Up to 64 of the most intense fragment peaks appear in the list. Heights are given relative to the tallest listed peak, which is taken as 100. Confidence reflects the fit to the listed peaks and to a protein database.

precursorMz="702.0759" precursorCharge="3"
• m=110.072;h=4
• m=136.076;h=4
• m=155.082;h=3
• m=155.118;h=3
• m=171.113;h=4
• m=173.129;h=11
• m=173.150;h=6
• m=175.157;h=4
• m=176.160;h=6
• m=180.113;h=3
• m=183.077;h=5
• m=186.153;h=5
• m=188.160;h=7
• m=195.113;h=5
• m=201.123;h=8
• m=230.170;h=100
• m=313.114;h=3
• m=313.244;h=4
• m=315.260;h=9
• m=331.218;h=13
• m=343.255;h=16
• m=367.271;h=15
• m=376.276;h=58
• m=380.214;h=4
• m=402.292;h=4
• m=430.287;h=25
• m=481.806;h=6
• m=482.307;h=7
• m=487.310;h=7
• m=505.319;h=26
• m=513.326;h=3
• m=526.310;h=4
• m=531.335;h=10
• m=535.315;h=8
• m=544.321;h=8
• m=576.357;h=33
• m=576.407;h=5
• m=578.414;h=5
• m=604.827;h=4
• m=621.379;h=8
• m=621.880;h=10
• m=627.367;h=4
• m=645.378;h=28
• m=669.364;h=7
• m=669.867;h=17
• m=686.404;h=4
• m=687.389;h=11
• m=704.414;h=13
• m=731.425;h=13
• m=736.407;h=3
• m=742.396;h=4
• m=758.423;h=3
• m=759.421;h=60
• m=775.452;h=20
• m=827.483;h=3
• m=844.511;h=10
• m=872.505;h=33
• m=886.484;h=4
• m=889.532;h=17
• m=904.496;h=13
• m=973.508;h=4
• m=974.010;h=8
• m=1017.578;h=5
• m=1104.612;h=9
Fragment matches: 173.129 (a2), 201.123 (b2), 230.170 (cleaved tag), 376.276 (y1), 487.310 (y2-H2O), 505.319 (y2), 535.315 (b8-H2O++), 544.321 (b8++), 576.357 (y3), 686.404 (y4-H2O), 687.389 (y4-NH3), 704.414 (y4), 758.423 (y5-NH3), 775.452 (y5), 886.484 (y6-H2O), 904.496 (y6), 1017.578 (y7), 1104.612 (y8)
Possible sequences:
  TVTNNLK[+229.1629]SLEAQAEK[+229.1629] (0.99)
Modifications: a TMT 6/10/11-plex tag on K7 and a TMT 6/10/11-plex tag on K15; Elemental formula: C85[13C]8H160N22[15N]2O30; Error: +5.6 ppm; Backbone bonds with an ion: 9 of 14; Source protein: Tropomyosin alpha-1 chain (Tpm1, P58771); Neutral mass: 2103.206 Da; Order taken from the database: T1-V2, T3-K7

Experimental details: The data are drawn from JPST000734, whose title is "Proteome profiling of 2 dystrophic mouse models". Source species: Mus musculus. Experimental condition: strain: C57BL/6 background; material: tibialis anterior muscle; health: mixed: healthy and Duchenne muscular dystrophy models; time: 80 weeks of age; multiplexed genotypes: wild type, mdx, mdx52 (3 mice each); fraction: IEF fraction 59. The digestion used trypsin. Instrument = Q Exactive; fragmentation = HCD.